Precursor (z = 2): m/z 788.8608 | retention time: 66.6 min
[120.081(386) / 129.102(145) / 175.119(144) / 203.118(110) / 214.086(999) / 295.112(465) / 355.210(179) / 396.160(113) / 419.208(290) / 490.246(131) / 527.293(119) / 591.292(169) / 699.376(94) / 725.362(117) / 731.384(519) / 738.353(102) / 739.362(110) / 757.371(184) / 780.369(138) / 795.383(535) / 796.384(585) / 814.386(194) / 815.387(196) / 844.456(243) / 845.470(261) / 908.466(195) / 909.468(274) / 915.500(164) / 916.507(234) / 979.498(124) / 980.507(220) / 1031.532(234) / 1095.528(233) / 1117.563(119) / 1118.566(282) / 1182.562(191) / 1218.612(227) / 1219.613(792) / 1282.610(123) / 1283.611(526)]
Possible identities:
* FM[Oxidation]TSDALGFTAPM[Oxidation]R | 0.99
Modified residues: oxidation on M2 and oxidation on M13; Elemental formula: C68H105N17O22S2; Calculated monoisotopic mass: 1575.7062 Da; Mass error: +0.6 ppm; Cleavages seen: 10 of 13; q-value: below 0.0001; Measured neutral mass: 1575.707 Da
Identified fragments: F immonium (120.081); y1 (175.119); b2 (295.112); y3-CH4SO (355.210); b3 (396.160); y3 (419.208); y4 (490.246); y5-CH4SO (527.293); y5 (591.292); y7-CH4SO (731.384); y6 (738.353); y7 (795.383); y8 (908.466); y9-CH4SO (915.500); y9 (979.498); y11-CH4SO (1117.563); y12-CH4SO (1218.612); y12 (1282.610)

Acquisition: The sample comes from Lathyrus oleraceus. Recorded for this sample: material: chloroplast membrane fraction; extract: sucrose gradient membrane fraction, in-gel tryptic digest. The protease here was trypsin. Spectra from Orbitrap Eclipse.